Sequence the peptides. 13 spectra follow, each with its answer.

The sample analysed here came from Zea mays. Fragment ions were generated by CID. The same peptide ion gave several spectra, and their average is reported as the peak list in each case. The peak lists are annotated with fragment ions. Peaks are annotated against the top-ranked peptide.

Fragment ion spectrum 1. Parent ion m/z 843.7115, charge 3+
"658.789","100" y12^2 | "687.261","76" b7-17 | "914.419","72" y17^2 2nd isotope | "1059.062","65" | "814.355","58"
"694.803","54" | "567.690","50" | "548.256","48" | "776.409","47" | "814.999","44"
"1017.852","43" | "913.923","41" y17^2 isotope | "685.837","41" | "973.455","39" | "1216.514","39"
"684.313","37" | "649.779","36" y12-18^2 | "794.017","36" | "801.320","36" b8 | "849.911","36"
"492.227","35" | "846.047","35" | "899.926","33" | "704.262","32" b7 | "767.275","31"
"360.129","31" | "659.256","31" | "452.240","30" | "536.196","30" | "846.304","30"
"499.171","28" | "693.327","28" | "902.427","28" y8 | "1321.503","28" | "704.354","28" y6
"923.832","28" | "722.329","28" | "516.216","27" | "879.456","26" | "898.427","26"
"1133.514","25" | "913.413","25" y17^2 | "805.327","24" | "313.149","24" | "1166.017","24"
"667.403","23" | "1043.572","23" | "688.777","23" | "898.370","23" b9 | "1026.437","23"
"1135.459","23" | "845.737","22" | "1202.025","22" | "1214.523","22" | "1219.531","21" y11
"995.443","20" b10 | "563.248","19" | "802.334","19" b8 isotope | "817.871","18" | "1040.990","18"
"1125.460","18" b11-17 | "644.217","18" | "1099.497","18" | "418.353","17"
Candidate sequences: {"DTSTANNPPPFAPSDDPTVDMPSR": "90%"}

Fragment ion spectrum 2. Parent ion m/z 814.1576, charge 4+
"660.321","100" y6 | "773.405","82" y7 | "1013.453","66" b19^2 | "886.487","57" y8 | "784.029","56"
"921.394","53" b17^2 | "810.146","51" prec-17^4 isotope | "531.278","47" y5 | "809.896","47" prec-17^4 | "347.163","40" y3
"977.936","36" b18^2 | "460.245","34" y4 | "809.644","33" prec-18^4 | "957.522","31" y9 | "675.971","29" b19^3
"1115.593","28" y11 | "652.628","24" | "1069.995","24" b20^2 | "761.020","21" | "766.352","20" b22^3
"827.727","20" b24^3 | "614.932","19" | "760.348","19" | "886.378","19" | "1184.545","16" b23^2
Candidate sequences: {"AIGDTHIDDHHSNEDIALAIGTALLEALGDR": "90%"}

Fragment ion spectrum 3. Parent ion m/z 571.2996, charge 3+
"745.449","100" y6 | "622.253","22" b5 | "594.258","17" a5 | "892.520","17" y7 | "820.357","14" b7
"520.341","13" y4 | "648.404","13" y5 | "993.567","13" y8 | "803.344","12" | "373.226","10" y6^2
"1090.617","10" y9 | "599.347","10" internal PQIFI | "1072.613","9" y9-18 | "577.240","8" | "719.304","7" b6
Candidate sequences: {"AYSNWPTFPQIFIK": "90%"}

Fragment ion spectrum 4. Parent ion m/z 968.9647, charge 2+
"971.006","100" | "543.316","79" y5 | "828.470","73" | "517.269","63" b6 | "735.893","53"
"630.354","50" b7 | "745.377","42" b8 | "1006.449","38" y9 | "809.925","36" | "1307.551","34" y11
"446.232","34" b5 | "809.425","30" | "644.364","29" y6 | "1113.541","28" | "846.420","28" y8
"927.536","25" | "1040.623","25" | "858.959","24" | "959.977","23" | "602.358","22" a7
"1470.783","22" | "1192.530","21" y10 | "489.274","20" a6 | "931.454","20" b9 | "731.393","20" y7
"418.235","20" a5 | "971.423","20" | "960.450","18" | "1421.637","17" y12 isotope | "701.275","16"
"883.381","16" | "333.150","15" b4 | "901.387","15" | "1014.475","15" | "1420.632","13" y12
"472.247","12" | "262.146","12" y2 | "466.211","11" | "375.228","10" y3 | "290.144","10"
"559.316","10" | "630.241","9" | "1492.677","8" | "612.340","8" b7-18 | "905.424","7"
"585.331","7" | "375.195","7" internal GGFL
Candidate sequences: {"AGGFLALDWC[Carbamidomethyl]DSTPALSR": "99%"}
Species: Zea mays

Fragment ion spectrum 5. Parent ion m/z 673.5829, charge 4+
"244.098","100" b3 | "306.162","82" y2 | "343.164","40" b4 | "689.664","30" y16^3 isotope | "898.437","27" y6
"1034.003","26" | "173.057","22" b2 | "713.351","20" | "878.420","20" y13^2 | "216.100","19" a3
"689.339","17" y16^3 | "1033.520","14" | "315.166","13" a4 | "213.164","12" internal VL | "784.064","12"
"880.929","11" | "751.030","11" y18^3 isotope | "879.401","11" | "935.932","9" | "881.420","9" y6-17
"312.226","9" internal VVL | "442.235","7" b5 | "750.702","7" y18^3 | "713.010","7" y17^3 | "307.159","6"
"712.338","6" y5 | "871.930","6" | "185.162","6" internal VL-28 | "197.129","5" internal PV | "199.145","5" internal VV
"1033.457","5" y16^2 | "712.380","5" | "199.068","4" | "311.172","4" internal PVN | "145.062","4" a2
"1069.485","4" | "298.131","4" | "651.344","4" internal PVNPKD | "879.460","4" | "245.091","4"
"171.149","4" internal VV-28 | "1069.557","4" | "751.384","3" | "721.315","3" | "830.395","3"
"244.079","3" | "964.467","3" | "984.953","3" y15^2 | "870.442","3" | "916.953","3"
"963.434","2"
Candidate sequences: {"DGAVVLAPVNPKDDHQHWYKDMR": "99%"}

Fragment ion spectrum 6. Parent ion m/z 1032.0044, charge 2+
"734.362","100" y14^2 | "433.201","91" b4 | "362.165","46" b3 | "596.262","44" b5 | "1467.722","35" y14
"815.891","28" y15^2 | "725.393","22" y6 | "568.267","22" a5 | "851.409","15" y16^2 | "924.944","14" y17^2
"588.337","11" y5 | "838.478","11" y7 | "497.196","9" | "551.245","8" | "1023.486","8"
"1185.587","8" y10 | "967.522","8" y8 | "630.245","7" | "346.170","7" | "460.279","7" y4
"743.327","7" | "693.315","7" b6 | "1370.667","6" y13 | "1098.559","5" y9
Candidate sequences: {"DVFAYPGGASMEIHQALTR": "99%"}

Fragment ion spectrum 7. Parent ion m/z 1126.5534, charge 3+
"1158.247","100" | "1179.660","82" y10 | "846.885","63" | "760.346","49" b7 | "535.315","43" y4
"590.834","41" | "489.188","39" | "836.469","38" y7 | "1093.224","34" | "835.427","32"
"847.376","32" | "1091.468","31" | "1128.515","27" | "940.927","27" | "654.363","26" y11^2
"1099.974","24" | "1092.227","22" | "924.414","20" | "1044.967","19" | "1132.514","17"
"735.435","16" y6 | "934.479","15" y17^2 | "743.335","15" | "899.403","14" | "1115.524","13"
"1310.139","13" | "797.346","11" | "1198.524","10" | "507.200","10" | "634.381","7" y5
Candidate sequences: {"DM[Oxidation]PLTSVYSDGSLQTVSTDGQPVFTTVLQFK": "90%"}

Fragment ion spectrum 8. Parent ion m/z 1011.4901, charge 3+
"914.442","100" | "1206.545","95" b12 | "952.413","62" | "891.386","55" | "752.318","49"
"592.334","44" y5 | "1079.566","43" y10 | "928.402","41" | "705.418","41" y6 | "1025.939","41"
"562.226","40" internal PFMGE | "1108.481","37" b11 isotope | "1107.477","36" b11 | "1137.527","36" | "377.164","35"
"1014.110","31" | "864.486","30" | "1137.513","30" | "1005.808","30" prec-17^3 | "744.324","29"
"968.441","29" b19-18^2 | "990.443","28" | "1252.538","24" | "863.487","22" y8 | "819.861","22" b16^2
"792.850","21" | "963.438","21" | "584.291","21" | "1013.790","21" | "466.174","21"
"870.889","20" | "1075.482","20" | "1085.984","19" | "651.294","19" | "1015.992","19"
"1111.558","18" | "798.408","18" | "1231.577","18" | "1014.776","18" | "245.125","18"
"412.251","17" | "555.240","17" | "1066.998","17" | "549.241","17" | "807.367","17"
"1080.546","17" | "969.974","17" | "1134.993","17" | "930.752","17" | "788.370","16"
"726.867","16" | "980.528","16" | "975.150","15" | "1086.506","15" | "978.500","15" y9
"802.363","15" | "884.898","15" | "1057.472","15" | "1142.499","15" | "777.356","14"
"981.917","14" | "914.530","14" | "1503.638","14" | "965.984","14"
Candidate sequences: {"ASDSGDKFEAVVPFMGESVTDGTLANFLK": "90%"}

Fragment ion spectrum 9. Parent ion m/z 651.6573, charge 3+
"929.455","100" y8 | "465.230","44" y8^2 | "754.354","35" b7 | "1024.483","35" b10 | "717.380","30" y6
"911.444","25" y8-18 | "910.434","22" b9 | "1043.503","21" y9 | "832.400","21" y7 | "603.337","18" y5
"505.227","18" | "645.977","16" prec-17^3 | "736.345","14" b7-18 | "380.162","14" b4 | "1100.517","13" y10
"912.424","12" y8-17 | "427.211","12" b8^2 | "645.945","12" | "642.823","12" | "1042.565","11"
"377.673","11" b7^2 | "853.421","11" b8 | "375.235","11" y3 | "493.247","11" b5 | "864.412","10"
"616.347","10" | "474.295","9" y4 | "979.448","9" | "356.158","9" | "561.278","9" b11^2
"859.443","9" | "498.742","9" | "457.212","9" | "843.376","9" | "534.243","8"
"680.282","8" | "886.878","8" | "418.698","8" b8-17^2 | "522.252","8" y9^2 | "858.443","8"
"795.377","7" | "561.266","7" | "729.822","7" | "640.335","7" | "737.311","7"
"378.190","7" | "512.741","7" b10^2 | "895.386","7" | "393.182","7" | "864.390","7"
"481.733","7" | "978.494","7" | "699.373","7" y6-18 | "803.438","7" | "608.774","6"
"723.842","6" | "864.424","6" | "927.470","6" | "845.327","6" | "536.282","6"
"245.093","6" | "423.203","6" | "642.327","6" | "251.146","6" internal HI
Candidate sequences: {"ANGHIFNVGNPDNEVTVR": "99%"}

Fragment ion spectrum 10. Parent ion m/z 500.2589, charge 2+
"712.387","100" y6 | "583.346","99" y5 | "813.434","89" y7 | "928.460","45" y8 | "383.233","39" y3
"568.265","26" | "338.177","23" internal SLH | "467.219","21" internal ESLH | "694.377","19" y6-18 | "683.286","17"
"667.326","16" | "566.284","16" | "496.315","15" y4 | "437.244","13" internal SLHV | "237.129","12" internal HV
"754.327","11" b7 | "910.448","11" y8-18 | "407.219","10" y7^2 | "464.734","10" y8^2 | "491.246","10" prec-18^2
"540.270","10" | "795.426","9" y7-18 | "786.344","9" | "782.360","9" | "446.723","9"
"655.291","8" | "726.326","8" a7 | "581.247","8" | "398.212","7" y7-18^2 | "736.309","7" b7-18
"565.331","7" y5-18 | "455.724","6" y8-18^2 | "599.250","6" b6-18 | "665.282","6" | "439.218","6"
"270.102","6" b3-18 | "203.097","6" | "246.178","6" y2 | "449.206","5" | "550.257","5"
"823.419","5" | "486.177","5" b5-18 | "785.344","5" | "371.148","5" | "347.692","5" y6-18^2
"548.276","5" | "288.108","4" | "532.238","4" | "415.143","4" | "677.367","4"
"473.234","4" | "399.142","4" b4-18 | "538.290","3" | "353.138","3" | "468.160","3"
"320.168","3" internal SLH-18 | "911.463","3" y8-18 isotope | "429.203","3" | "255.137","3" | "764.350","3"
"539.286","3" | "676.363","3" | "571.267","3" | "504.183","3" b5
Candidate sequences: {"ADTESLHVK": "99%"}
Species: Zea mays

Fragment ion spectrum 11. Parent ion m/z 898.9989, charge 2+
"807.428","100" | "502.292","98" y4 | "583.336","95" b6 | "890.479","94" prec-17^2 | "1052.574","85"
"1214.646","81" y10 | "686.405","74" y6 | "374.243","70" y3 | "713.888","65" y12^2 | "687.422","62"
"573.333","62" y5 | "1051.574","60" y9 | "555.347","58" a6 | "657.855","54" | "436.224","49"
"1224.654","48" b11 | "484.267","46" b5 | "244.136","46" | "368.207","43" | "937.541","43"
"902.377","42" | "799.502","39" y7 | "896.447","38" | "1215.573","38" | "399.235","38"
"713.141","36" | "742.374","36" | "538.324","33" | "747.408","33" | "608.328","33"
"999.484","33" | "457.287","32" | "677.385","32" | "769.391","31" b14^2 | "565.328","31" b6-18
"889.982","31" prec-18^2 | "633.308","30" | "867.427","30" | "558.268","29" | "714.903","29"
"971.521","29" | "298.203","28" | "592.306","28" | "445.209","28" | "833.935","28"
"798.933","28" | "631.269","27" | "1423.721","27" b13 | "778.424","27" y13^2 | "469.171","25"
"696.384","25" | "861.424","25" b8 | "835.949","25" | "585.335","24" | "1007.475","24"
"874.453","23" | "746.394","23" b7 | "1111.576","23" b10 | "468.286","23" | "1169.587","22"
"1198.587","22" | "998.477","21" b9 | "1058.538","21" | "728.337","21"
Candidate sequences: {"AIGELVYDHLIAQNIK": "99%"}

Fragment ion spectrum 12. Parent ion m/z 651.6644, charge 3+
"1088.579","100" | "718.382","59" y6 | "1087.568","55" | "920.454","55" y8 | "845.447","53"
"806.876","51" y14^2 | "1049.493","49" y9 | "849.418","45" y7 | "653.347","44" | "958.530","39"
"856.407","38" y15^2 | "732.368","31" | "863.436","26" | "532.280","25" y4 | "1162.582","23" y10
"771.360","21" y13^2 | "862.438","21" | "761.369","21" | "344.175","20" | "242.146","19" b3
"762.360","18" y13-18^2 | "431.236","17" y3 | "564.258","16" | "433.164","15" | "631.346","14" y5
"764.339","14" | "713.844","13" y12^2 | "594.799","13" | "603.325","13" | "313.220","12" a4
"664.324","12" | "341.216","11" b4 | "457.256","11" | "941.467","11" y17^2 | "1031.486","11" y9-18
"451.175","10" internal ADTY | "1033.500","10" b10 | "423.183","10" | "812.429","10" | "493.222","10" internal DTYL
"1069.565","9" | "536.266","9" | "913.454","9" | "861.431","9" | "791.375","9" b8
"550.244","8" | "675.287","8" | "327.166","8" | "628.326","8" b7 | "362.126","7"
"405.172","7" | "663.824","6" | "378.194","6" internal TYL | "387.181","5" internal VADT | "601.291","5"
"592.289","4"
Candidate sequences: {"AGLVADTYLEAMSVTHFK": "99%"}

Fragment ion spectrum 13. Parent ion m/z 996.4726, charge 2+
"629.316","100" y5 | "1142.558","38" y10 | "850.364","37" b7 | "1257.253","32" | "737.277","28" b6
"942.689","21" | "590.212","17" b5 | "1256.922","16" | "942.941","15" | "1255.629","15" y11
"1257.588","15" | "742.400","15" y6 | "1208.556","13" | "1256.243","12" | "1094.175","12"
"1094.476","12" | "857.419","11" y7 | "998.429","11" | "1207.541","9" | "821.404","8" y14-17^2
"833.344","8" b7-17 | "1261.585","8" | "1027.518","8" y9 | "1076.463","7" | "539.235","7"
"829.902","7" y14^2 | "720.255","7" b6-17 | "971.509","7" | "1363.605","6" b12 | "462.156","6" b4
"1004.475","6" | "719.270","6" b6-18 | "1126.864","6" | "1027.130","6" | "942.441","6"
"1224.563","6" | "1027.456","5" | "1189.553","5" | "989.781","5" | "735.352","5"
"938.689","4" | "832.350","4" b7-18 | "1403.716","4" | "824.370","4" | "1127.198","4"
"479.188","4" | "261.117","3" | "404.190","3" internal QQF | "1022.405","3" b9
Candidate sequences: {"DSMQQFIN[Deamidated]GLDIPEEVR": "99%"}